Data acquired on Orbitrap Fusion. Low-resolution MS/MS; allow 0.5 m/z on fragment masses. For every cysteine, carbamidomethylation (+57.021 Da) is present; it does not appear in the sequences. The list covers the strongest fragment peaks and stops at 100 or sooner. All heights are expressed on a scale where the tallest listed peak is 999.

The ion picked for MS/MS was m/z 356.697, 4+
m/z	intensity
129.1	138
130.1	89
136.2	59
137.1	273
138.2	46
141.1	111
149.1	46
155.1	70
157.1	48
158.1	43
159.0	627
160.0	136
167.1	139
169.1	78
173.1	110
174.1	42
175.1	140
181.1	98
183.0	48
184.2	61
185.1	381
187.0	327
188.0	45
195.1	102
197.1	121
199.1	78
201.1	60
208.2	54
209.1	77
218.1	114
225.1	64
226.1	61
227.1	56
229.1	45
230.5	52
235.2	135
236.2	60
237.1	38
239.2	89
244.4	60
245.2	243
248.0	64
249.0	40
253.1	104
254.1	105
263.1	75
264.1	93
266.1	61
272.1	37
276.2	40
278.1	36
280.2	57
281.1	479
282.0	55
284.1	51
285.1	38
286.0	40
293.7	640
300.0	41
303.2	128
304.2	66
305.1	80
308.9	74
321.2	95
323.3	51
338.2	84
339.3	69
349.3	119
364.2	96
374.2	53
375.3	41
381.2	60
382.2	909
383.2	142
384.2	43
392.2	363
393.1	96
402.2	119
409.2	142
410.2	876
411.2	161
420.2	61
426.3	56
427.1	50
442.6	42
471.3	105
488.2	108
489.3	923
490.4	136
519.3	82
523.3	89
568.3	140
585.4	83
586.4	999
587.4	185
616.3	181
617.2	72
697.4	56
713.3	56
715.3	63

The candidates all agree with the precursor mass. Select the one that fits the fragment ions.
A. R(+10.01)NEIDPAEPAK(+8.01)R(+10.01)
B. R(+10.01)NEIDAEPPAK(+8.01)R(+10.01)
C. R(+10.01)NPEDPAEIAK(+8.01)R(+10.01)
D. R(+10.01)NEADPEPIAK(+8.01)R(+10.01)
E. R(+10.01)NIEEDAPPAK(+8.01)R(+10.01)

B, i.e. R(+10.01)NEIDAEPPAK(+8.01)R(+10.01).

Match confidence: 0.99
Interpreted peaks:
  141.1 b2(2+)
  167.1 y1-H2O
  185.1 y1
  245.2 y4(2+)
  253.1 a2
  281.1 b2
  293.7 y5(2+)
  303.2 y2-H2O
  321.2 y2
  382.2 a3
  392.2 y3
  410.2 b3
  411.2 b3 iso1
  471.3 y4-H2O
  489.3 y4
  490.4 y4 iso1
  523.3 b4
  568.3 y5-H2O
  586.4 y5
  587.4 y5 iso1
  715.3 y6